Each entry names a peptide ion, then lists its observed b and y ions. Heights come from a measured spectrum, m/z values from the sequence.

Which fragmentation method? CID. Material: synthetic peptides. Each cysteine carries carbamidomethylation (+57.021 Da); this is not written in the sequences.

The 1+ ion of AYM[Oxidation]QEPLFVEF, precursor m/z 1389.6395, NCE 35
MZ: 394.197 | rel_int: 0.1 | label: y_3
MZ: 510.202 | rel_int: 1.3 | label: b_4
MZ: 541.266 | rel_int: 0.9 | label: y_4
MZ: 639.244 | rel_int: 10.3 | label: b_5
MZ: 654.350 | rel_int: 0.1 | label: y_5
MZ: 736.297 | rel_int: 0.8 | label: b_6
MZ: 751.403 | rel_int: 55.0 | label: y_6
MZ: 849.381 | rel_int: 14.1 | label: b_7
MZ: 880.445 | rel_int: 4.6 | label: y_7
MZ: 996.450 | rel_int: 49.2 | label: b_8
MZ: 1008.504 | rel_int: 3.4 | label: y_8
MZ: 1095.518 | rel_int: 100.0 | label: b_9
MZ: 1155.539 | rel_int: 4.3 | label: y_9
MZ: 1224.561 | rel_int: 46.2 | label: b_10
MZ: 1318.602 | rel_int: 0.2 | label: y_10

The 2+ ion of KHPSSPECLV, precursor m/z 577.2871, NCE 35
MZ: 231.170 | rel_int: 26.4 | label: y_2
MZ: 266.161 | rel_int: 10.5 | label: b_2
MZ: 269.143 | rel_int: 0.1 | label: b_5²⁺
MZ: 363.214 | rel_int: 1.1 | label: b_3
MZ: 391.201 | rel_int: 3.4 | label: y_3
MZ: 450.246 | rel_int: 4.9 | label: b_4
MZ: 462.206 | rel_int: 9.8 | label: b_8²⁺
MZ: 513.240 | rel_int: 0.1 | label: y_9²⁺
MZ: 518.748 | rel_int: 100.0 | label: b_9²⁺
MZ: 520.244 | rel_int: 2.2 | label: y_4
MZ: 537.278 | rel_int: 13.6 | label: b_5
MZ: 617.296 | rel_int: 16.5 | label: y_5
MZ: 634.331 | rel_int: 0.5 | label: b_6
MZ: 704.328 | rel_int: 7.8 | label: y_6
MZ: 763.373 | rel_int: 6.4 | label: b_7
MZ: 791.360 | rel_int: 1.6 | label: y_7
MZ: 888.413 | rel_int: 42.2 | label: y_8
MZ: 923.404 | rel_int: 8.9 | label: b_8
MZ: 1025.472 | rel_int: 0.9 | label: y_9
MZ: 1036.488 | rel_int: 2.4 | label: b_9

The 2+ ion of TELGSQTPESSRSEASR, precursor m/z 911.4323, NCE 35
MZ: 262.151 | rel_int: 0.6 | label: y_2
MZ: 333.188 | rel_int: 10.6 | label: y_3
MZ: 344.182 | rel_int: 0.6 | label: b_3
MZ: 401.203 | rel_int: 0.7 | label: b_4
MZ: 440.218 | rel_int: 4.0 | label: y_8²⁺
MZ: 462.231 | rel_int: 1.8 | label: y_4
MZ: 488.235 | rel_int: 0.4 | label: b_5
MZ: 549.263 | rel_int: 9.8 | label: y_5
MZ: 553.265 | rel_int: 7.8 | label: y_10²⁺
MZ: 603.789 | rel_int: 2.0 | label: y_11²⁺
MZ: 616.294 | rel_int: 0.6 | label: b_6
MZ: 637.305 | rel_int: 1.6 | label: b_12²⁺
MZ: 667.818 | rel_int: 1.2 | label: y_12²⁺
MZ: 705.364 | rel_int: 2.0 | label: y_6
MZ: 711.334 | rel_int: 3.2 | label: y_13²⁺
MZ: 717.341 | rel_int: 2.9 | label: b_7
MZ: 739.845 | rel_int: 8.2 | label: y_14²⁺
MZ: 792.396 | rel_int: 1.2 | label: y_7
MZ: 796.387 | rel_int: 100.0 | label: y_15²⁺
MZ: 814.394 | rel_int: 1.5 | label: b_8
MZ: 824.376 | rel_int: 0.6 | label: b_16²⁺
MZ: 860.908 | rel_int: 1.8 | label: y_16²⁺
MZ: 879.428 | rel_int: 24.9 | label: y_8
MZ: 943.437 | rel_int: 2.9 | label: b_9
MZ: 1008.470 | rel_int: 1.1 | label: y_9
MZ: 1030.469 | rel_int: 0.2 | label: b_10
MZ: 1105.523 | rel_int: 5.3 | label: y_10
MZ: 1117.501 | rel_int: 0.5 | label: b_11
MZ: 1206.571 | rel_int: 1.9 | label: y_11
MZ: 1273.602 | rel_int: 7.0 | label: b_12
MZ: 1360.634 | rel_int: 1.8 | label: b_13
MZ: 1478.683 | rel_int: 0.3 | label: y_14
MZ: 1489.677 | rel_int: 13.4 | label: b_14
MZ: 1560.714 | rel_int: 2.2 | label: b_15
MZ: 1647.746 | rel_int: 5.3 | label: b_16

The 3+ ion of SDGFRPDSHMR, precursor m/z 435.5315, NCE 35
MZ: 175.119 | rel_int: 4.2 | label: y_1
MZ: 203.066 | rel_int: 6.6 | label: b_2
MZ: 222.113 | rel_int: 2.1 | label: y_3²⁺
MZ: 260.088 | rel_int: 0.8 | label: b_3
MZ: 265.629 | rel_int: 18.8 | label: y_4²⁺
MZ: 282.132 | rel_int: 1.0 | label: b_5²⁺
MZ: 306.159 | rel_int: 3.2 | label: y_2
MZ: 323.142 | rel_int: 0.1 | label: y_5²⁺
MZ: 330.659 | rel_int: 1.0 | label: b_6²⁺
MZ: 371.669 | rel_int: 1.7 | label: y_6²⁺
MZ: 388.172 | rel_int: 0.3 | label: b_7²⁺
MZ: 407.156 | rel_int: 2.6 | label: b_4
MZ: 431.688 | rel_int: 0.1 | label: b_8²⁺
MZ: 443.218 | rel_int: 0.6 | label: y_3
MZ: 449.719 | rel_int: 3.4 | label: y_7²⁺
MZ: 500.218 | rel_int: 0.9 | label: b_9²⁺
MZ: 523.253 | rel_int: 5.1 | label: y_8²⁺
MZ: 530.250 | rel_int: 1.7 | label: y_4
MZ: 551.764 | rel_int: 100.0 | label: y_9²⁺
MZ: 563.257 | rel_int: 0.8 | label: b_5
MZ: 565.738 | rel_int: 0.4 | label: b_10²⁺
MZ: 609.278 | rel_int: 13.6 | label: y_10²⁺
MZ: 645.277 | rel_int: 0.4 | label: y_5
MZ: 660.310 | rel_int: 0.8 | label: b_6
MZ: 742.330 | rel_int: 0.7 | label: y_6
MZ: 775.337 | rel_int: 5.3 | label: b_7
MZ: 862.369 | rel_int: 0.1 | label: b_8
MZ: 1045.500 | rel_int: 0.1 | label: y_8

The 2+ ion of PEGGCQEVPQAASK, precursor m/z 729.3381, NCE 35
MZ: 227.103 | rel_int: 1.8 | label: b_2
MZ: 234.145 | rel_int: 2.9 | label: y_2
MZ: 284.124 | rel_int: 1.8 | label: b_3
MZ: 305.182 | rel_int: 2.6 | label: y_3
MZ: 341.146 | rel_int: 1.0 | label: b_4
MZ: 376.219 | rel_int: 5.0 | label: y_4
MZ: 415.224 | rel_int: 0.1 | label: y_8²⁺
MZ: 501.176 | rel_int: 3.4 | label: b_5
MZ: 504.278 | rel_int: 1.0 | label: y_5
MZ: 559.269 | rel_int: 0.6 | label: y_10²⁺
MZ: 601.330 | rel_int: 100.0 | label: y_6
MZ: 616.290 | rel_int: 1.4 | label: y_12²⁺
MZ: 629.235 | rel_int: 5.6 | label: b_6
MZ: 680.812 | rel_int: 1.6 | label: y_13²⁺
MZ: 700.399 | rel_int: 15.2 | label: y_7
MZ: 758.277 | rel_int: 8.2 | label: b_7
MZ: 829.441 | rel_int: 13.0 | label: y_8
MZ: 857.346 | rel_int: 51.5 | label: b_8
MZ: 954.399 | rel_int: 1.0 | label: b_9
MZ: 957.500 | rel_int: 6.6 | label: y_9
MZ: 1082.457 | rel_int: 4.4 | label: b_10
MZ: 1117.531 | rel_int: 3.5 | label: y_10
MZ: 1153.494 | rel_int: 3.6 | label: b_11
MZ: 1174.552 | rel_int: 2.8 | label: y_11
MZ: 1224.531 | rel_int: 8.2 | label: b_12
MZ: 1231.574 | rel_int: 21.6 | label: y_12
MZ: 1311.563 | rel_int: 2.3 | label: b_13
MZ: 1360.616 | rel_int: 0.9 | label: y_13

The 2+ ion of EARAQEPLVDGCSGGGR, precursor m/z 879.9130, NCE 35
MZ: 289.162 | rel_int: 0.1 | label: y_3
MZ: 346.183 | rel_int: 1.3 | label: y_4
MZ: 357.188 | rel_int: 1.9 | label: b_3
MZ: 383.151 | rel_int: 0.2 | label: y_8²⁺
MZ: 428.225 | rel_int: 1.0 | label: b_4
MZ: 433.215 | rel_int: 1.5 | label: y_5
MZ: 448.235 | rel_int: 0.1 | label: b_8²⁺
MZ: 489.227 | rel_int: 0.1 | label: y_10²⁺
MZ: 537.753 | rel_int: 0.4 | label: y_11²⁺
MZ: 556.284 | rel_int: 5.7 | label: b_5
MZ: 583.794 | rel_int: 0.2 | label: b_11²⁺
MZ: 593.246 | rel_int: 0.6 | label: y_6
MZ: 602.275 | rel_int: 0.4 | label: y_12²⁺
MZ: 650.267 | rel_int: 100.0 | label: y_7
MZ: 666.304 | rel_int: 0.3 | label: y_13²⁺
MZ: 685.326 | rel_int: 19.1 | label: b_6
MZ: 707.325 | rel_int: 0.7 | label: b_13²⁺
MZ: 764.346 | rel_int: 0.5 | label: b_15²⁺
MZ: 765.294 | rel_int: 7.5 | label: y_8
MZ: 779.873 | rel_int: 3.2 | label: y_15²⁺
MZ: 782.379 | rel_int: 0.4 | label: b_7
MZ: 815.392 | rel_int: 34.1 | label: y_16²⁺
MZ: 864.363 | rel_int: 3.3 | label: y_9
MZ: 895.463 | rel_int: 2.1 | label: b_8
MZ: 977.447 | rel_int: 2.3 | label: y_10
MZ: 994.532 | rel_int: 5.7 | label: b_9
MZ: 1074.500 | rel_int: 36.6 | label: y_11
MZ: 1109.559 | rel_int: 84.7 | label: b_10
MZ: 1166.580 | rel_int: 1.1 | label: b_11
MZ: 1203.542 | rel_int: 3.6 | label: y_12
MZ: 1326.611 | rel_int: 1.1 | label: b_12
MZ: 1331.601 | rel_int: 1.4 | label: y_13
MZ: 1402.638 | rel_int: 5.5 | label: y_14
MZ: 1413.643 | rel_int: 0.9 | label: b_13
MZ: 1470.664 | rel_int: 0.8 | label: b_14
MZ: 1527.686 | rel_int: 0.4 | label: b_15
MZ: 1558.739 | rel_int: 0.1 | label: y_15
MZ: 1584.707 | rel_int: 1.2 | label: b_16

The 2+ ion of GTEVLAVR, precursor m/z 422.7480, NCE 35
MZ: 159.076 | rel_int: 16.2 | label: b_2
MZ: 175.119 | rel_int: 24.9 | label: y_1
MZ: 274.187 | rel_int: 47.0 | label: y_2
MZ: 288.119 | rel_int: 20.4 | label: b_3
MZ: 343.713 | rel_int: 29.1 | label: y_6²⁺
MZ: 345.224 | rel_int: 93.7 | label: y_3
MZ: 387.187 | rel_int: 57.4 | label: b_4
MZ: 394.237 | rel_int: 29.1 | label: y_7²⁺
MZ: 458.309 | rel_int: 100.0 | label: y_4
MZ: 500.271 | rel_int: 63.0 | label: b_5
MZ: 557.377 | rel_int: 59.3 | label: y_5
MZ: 571.309 | rel_int: 32.5 | label: b_6
MZ: 670.377 | rel_int: 27.8 | label: b_7
MZ: 686.420 | rel_int: 45.4 | label: y_6

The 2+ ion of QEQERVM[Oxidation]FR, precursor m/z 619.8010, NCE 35
MZ: 175.119 | rel_int: 3.5 | label: y_1
MZ: 258.108 | rel_int: 8.4 | label: b_2
MZ: 284.649 | rel_int: 0.2 | label: y_4²⁺
MZ: 322.187 | rel_int: 20.0 | label: y_2
MZ: 336.159 | rel_int: 0.3 | label: b_5²⁺
MZ: 362.700 | rel_int: 12.9 | label: y_5²⁺
MZ: 385.693 | rel_int: 0.8 | label: b_6²⁺
MZ: 386.167 | rel_int: 3.8 | label: b_3
MZ: 427.221 | rel_int: 1.7 | label: y_6²⁺
MZ: 459.211 | rel_int: 71.0 | label: b_7²⁺
MZ: 469.223 | rel_int: 14.4 | label: y_3
MZ: 491.250 | rel_int: 100.0 | label: y_7²⁺
MZ: 515.210 | rel_int: 13.4 | label: b_4
MZ: 532.745 | rel_int: 4.6 | label: b_8²⁺
MZ: 555.772 | rel_int: 6.4 | label: y_8²⁺
MZ: 568.291 | rel_int: 24.0 | label: y_4
MZ: 671.311 | rel_int: 8.7 | label: b_5
MZ: 724.392 | rel_int: 29.4 | label: y_5
MZ: 770.379 | rel_int: 7.4 | label: b_6
MZ: 853.435 | rel_int: 8.4 | label: y_6
MZ: 917.415 | rel_int: 7.2 | label: b_7
MZ: 981.493 | rel_int: 1.1 | label: y_7
MZ: 1064.483 | rel_int: 15.9 | label: b_8
MZ: 1110.536 | rel_int: 0.2 | label: y_8